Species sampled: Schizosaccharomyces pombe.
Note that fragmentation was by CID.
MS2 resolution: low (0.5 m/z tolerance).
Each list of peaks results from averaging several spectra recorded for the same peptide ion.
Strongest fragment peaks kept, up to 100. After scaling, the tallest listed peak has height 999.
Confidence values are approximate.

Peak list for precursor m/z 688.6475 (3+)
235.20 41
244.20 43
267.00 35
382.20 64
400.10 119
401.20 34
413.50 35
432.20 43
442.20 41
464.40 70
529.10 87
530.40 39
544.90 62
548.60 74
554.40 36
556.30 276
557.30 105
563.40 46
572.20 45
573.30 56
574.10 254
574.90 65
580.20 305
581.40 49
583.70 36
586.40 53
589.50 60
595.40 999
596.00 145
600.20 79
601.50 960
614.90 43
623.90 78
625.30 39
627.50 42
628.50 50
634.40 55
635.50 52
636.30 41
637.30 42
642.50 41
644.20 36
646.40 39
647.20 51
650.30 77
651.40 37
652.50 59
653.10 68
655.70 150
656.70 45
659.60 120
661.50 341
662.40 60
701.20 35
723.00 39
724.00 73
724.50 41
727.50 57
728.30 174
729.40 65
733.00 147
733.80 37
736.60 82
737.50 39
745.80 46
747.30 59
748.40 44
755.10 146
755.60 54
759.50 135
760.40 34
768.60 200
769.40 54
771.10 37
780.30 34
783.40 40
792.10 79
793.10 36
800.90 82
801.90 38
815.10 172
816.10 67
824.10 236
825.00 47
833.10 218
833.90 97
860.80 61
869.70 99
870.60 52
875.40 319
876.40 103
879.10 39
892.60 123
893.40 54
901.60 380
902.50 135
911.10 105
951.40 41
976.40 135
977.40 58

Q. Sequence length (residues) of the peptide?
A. 19 residues long.

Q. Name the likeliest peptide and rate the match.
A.
* YVHEAFGM[+15.9949]HTFGDSGPAPK (prob. 99%)

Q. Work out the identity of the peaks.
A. b10^2 at 595.40, y17^3 at 601.50, y17^2 at 901.60, y9 or b16^2 at 875.40, y6 at 556.30, y16^2 at 833.10, y15^2 at 768.60, y8 at 728.30, y14^2 at 733.00, b13^2 at 755.10, y10 at 976.40, y15-H2O^2 at 759.50, y13^2 or b11-H2O^2 at 659.60, b3 at 400.10, b17^2 at 911.10, b4 at 529.10, b5 at 600.20, y8 M+1 at 729.40, b6 at 747.30, y10 M+1 at 977.40, y2 at 244.20, b8 at 951.40, b3 M+1 at 401.20

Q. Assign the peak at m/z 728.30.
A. m/z 728.30 corresponds to y8, i.e. the last 8 residues (GDSGPAPK), charge 1+.

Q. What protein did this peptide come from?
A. Probable transketolase (SPBC2G5.05, Q9URM2), residues 630 to 648.